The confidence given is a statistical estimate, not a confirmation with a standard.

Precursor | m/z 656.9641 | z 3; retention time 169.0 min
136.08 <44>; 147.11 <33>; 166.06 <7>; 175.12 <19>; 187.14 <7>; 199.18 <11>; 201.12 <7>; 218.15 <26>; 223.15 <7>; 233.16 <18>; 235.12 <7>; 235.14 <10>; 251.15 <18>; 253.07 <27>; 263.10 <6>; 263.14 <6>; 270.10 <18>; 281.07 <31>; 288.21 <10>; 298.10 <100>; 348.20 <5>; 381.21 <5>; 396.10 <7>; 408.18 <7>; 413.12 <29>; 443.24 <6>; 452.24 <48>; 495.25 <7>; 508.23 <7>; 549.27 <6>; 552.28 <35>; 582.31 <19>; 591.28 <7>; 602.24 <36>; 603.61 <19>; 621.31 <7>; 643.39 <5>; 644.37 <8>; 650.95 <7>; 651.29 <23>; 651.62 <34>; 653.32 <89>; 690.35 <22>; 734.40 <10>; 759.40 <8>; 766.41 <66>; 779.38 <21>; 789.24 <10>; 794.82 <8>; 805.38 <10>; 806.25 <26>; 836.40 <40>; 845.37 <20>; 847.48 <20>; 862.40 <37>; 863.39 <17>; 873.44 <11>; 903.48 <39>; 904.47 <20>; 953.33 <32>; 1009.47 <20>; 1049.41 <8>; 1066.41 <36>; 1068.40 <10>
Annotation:
136.08: immonium Y
147.11: y1
201.12: y2-NH3
218.15: y2
223.15: internal-LH-CO
251.15: internal-LH
263.10: internal-FD
270.10: a2
298.10: b2
381.21: y3
413.12: b3
443.24: y9-H2O++
452.24: y9++
495.25: y5
552.28: y6
582.31: y11++
602.24: b9++
603.61: y16+++
650.95: precursor-H2O+++
651.29: precursor-NH3+++
651.62: precursor-NH3+++ isotope
653.32: y7
766.41: y8
806.25: b6
836.40: y15++
903.48: y9
953.33: b7
1066.41: b8
Interpretation: C[+57.0215]HDMFDFLHLTGGGYAK (prob. 99%)
Mods: carbamidomethylation on C1; Formula: C88H125N23O25S2; Theoretical neutral mass: 1967.8658 Da; Bond coverage: 13 of 16; Protein match: Platelet-activating factor acetylhydrolase IB subunit alpha2 (PAFAH1B2, P68402); Location: 188-204; Measured neutral mass: 1967.870 Da

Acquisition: The sample analysed here came from Homo sapiens. Conditions of this sample: material: peripheral blood mononuclear cell nuclear extract; treatment: none (nuclear proteome); extract: nuclear extract, FASP digest; method: label-free, SAX fractionation; fraction: SAX pH 4. Fragmentation = HCD.